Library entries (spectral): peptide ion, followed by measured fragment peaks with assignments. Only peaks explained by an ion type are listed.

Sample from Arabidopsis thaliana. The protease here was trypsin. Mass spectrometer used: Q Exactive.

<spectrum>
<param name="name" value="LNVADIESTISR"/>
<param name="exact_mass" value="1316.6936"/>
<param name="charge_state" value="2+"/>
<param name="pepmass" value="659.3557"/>
<mzs>102.055 171.112 175.119 183.112 186.124 197.128 200.139 201.123 211.107 214.120 215.140 217.083 228.134 327.202 563.312 692.356 805.437 920.464 991.499 1090.565</mzs>
<intensities>8 2 30 22 5 9 10 10 16 8 4 2 100 9 16 30 22 31 40 17</intensities>
<ion>"imm E" "VA internal" "y1" "IS-H2O internal" "NV-CO internal" "TI-H2O internal" "a2" "IS internal" "b2-NH3" "NV internal" "TI internal" "ES internal" "b2" "b3" "y5" "y6" "y7" "y8" "y9" "y10"</ion>
</spectrum>
Probability correct: 0.99

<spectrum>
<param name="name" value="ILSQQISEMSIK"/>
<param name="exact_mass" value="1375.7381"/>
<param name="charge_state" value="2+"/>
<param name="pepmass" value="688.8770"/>
<mzs>101.071 102.056 129.102 130.086 147.113 173.129 198.088 199.071 199.180 201.123 216.098 217.081 227.175 242.149 260.196 344.158 347.230 457.244 478.269 607.316 694.342 807.426 918.449 935.486 1150.579</mzs>
<intensities>38 6 83 25 38 5 2 9 100 14 40 10 37 3 8 19 17 15 25 14 50 35 12 15 31</intensities>
<ion>"imm Q" "imm E" "y1-H2O" "y1-NH3" "y1" "LS-CO internal" "SQ-H2O internal" "SE-H2O internal" "a2" "LS internal" "SQ internal" "SE internal" "b2" "QI internal" "y2" "SQQ internal" "y3" "LSQQ internal" "y4" "y5" "y6" "y7" "y8-NH3" "y8" "y10"</ion>
</spectrum>
Probability correct: 0.99

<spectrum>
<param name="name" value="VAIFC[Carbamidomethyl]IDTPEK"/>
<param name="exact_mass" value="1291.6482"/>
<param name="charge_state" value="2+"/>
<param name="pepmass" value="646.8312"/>
<mzs>102.056 120.081 129.102 130.087 133.043 143.118 147.113 157.134 171.113 185.129 189.087 199.107 217.081 227.103 233.165 258.145 261.159 276.156 284.197 308.106 373.208 389.149 421.190 474.255 589.284 702.366 862.397 1009.462</mzs>
<intensities>2 100 60 21 13 46 33 16 68 2 2 8 3 14 20 6 2 5 8 23 86 6 6 31 16 18 38 30</intensities>
<ion>"imm E" "imm F" "y1-H2O" "y1-NH3" "imm C(cam)" "a2" "y1" "AI-CO internal" "b2" "AI internal" "DT-CO internal" "TP internal" "DT internal" "PE internal" "IF-CO internal" "y2-H2O" "IF internal" "y2" "b3" "FC[Carbamidomethyl] internal" "y3" "C[Carbamidomethyl]ID internal" "IFC[Carbamidomethyl] internal" "y4" "y5" "y6" "y7" "y8"</ion>
</spectrum>
Probability correct: 0.99